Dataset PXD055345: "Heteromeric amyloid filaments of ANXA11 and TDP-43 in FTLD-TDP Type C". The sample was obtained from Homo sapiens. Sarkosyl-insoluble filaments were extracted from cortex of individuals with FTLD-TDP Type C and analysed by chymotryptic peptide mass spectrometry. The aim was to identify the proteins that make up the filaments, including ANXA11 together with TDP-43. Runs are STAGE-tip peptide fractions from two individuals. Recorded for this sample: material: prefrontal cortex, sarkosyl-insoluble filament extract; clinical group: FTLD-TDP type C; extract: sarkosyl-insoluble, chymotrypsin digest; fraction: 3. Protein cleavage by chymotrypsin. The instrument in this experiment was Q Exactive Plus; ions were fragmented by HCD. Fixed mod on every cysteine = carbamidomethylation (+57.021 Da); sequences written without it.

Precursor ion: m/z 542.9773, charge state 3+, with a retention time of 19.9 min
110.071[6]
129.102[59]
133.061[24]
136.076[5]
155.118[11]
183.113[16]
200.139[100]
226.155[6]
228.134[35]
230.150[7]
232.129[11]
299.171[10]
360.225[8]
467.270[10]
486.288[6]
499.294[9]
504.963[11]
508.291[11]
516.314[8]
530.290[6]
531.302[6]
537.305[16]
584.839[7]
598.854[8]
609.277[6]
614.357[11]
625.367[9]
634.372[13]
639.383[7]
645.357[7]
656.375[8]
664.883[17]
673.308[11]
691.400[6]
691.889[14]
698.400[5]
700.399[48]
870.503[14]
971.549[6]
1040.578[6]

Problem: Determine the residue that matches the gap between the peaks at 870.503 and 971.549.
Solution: Subtraction gives 101.046, which matches the residue mass of threonine (T) (101.048).

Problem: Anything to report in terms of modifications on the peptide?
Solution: None.

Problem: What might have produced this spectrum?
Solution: NLATKQTPKEGVKVN
Conf.: almost certain

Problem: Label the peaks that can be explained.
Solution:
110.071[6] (n/a)
129.102[59] (n/a)
133.061[24] (y1)
136.076[5] (n/a)
155.118[11] (n/a)
183.113[16] (n/a)
200.139[100] (a2)
226.155[6] (internal PK)
228.134[35] (b2)
230.150[7] (y4^2)
232.129[11] (y2)
299.171[10] (b3)
360.225[8] (y3)
467.270[10] (y13^3)
486.288[6] (n/a)
499.294[9] (n/a)
504.963[11] (y14^3)
508.291[11] (n/a)
516.314[8] (y5)
530.290[6] (n/a)
531.302[6] (n/a)
537.305[16] (parent-NH3^3)
584.839[7] (n/a)
598.854[8] (n/a)
609.277[6] (n/a)
614.357[11] (y11^2)
625.367[9] (n/a)
634.372[13] (n/a)
639.383[7] (internal PKEGVK)
645.357[7] (y6)
656.375[8] (b6)
664.883[17] (y12^2)
673.308[11] (n/a)
691.400[6] (y13-H2O^2)
691.889[14] (y13-NH3^2)
698.400[5] (b13^2)
700.399[48] (y13^2)
870.503[14] (y8)
971.549[6] (y9)
1040.578[6] (n/a)